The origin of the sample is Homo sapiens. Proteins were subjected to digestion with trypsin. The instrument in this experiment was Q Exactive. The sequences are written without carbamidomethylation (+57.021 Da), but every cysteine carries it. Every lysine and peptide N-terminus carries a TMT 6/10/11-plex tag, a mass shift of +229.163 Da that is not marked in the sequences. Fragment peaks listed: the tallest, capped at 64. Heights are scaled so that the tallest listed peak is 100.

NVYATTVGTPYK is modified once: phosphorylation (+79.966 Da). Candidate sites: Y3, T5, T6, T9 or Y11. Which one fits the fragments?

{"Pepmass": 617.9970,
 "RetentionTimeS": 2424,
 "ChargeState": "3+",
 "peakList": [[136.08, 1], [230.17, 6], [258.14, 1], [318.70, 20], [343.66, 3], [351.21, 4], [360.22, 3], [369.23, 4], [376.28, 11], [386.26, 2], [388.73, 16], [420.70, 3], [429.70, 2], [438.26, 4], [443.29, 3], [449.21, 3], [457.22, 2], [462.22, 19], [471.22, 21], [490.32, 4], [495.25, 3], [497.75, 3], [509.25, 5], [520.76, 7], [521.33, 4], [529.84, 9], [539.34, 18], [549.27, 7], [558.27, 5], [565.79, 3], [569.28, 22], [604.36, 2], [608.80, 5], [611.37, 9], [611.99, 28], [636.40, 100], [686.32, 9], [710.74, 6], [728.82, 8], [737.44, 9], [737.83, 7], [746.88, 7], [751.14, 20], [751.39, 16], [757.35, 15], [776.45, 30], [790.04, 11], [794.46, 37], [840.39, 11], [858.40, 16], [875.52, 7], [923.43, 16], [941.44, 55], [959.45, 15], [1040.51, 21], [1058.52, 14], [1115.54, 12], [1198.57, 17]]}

The modification resides on Y3; written in full, NVY[Phospho]ATTVGTPYK. When tested against b3 at 686.32 and b4 at 757.35, the placement at Y3 holds and the placement at T5 does not. b3 at 686.32, b4 at 757.35 and b5 at 858.40 can be matched with the modification on Y3, but not with it on T6. Agreement with y5 at 794.46, b5 at 858.40 and b6 at 959.45 is found for Y3 but not for T9.

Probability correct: 99%
Peaks accounted for:
mz,ion
136.08,immonium Y
230.17,cleaved tag
258.14,TVG internal
318.70,y3^2
360.22,y4-H2O^2
369.23,y4^2
376.28,y1
388.73,y5-H2O^2
438.26,y6-H2O^2
443.29,b2
521.33,y2-H2O
539.34,y2
611.99,prec-H2O^3
636.40,y3
686.32,b3
737.44,y4
757.35,b4
776.45,y5-H2O
794.46,y5
840.39,b5-H2O
858.40,b5
875.52,y6-H2O
941.44,b6-H2O
959.45,b6
1040.51,b7-H2O
1058.52,b7
1115.54,b8
1198.57,b9-H2O